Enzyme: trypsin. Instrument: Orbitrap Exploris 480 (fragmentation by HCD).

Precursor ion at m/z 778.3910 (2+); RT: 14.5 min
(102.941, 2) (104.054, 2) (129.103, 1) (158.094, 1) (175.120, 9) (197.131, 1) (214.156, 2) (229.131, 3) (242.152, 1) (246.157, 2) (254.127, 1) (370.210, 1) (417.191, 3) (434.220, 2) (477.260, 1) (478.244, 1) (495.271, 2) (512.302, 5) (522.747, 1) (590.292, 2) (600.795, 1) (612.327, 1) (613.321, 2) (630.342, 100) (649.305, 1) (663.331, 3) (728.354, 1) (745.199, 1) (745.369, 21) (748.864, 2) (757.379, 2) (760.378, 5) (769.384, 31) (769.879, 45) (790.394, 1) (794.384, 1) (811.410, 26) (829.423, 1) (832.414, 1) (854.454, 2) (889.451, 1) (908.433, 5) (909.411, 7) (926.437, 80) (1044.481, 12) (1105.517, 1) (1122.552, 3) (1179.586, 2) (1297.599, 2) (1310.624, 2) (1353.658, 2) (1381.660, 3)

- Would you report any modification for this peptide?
  No modifications to list.

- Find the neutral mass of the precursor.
  The calculation (m/z − 1.00728) × 2 returns 1554.767 Da.

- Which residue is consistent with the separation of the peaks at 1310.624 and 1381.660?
  Measured gap 71.036 versus residue mass 71.037: a match to alanine (A).

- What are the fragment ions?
  175.120 → y1 +R
246.157 → y2 +A
434.220 → y4 +GM
630.342 → y6 +PV
745.369 → y7 +D
1044.481 → y10 +PSD
522.747 → y10²⁺
600.795 → y11²⁺ +R
242.152 → b2 +QI
512.302 → b4 +NR
811.410 → b7 +PSD
926.437 → b8 +D
1122.552 → b10 +PV
1179.586 → b11 +G
590.292 → b11²⁺
1310.624 → b12 +M
1381.660 → b13 +A
158.094 → y1-NH3
229.131 → y2-NH3
417.191 → y4-NH3
613.321 → y6-NH3
1297.599 → y12-NH3
649.305 → y12-NH3²⁺
495.271 → b4-NH3
794.384 → b7-NH3
908.433 → b8-H2O
909.411 → b8-NH3
214.156 → a2
1353.658 → a13
769.384 → parent-H2O²⁺
769.879 → parent-NH3²⁺
197.131 → PV internal
104.054 → M immonium

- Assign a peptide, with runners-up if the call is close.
  QINRPSDDPVGMAR (secure)

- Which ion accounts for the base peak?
  m/z 630.342 corresponds to y6, i.e. the last 6 residues (PVGMAR), charge 1+.

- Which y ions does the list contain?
  y1, y2, y4, y6, y7, y10 and y11.

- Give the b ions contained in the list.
  b2, b4, b7, b8, b10, b11, b12 and b13.